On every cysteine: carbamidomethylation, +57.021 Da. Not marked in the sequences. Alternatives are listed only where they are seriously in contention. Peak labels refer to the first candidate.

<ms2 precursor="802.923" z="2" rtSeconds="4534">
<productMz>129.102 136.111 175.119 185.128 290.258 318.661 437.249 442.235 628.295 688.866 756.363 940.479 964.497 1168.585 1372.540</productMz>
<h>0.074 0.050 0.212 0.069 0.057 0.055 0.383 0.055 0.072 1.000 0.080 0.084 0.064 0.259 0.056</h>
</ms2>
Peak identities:
m/z 175.119: y1
m/z 185.128: internal-LA
m/z 437.249: y3
m/z 688.866: y12(2+)
m/z 756.363: b7
m/z 940.479: b9
m/z 964.497: y8
m/z 1168.585: b11
ID: IDAANRDLALDYVR [0.90]
Mods: none
Chemical formula: C69H113N21O23
Monoisotopic mass: 1603.8318 Da
Intensity explained: 84%
Protein match: DUF2278 family protein (BATR1942_13790, A0ABM5M0W9)
Location: 80-93
Measured neutral mass: 1603.831 Da

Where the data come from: The sample is from Bacillus atrophaeus ATCC 9372. Sample conditions: strain: ATCC 9372; material: spores; extract: SDS-PAGE single band, trypsin digest. The proteins had been digested by trypsin. The instrument used was Q Exactive HF.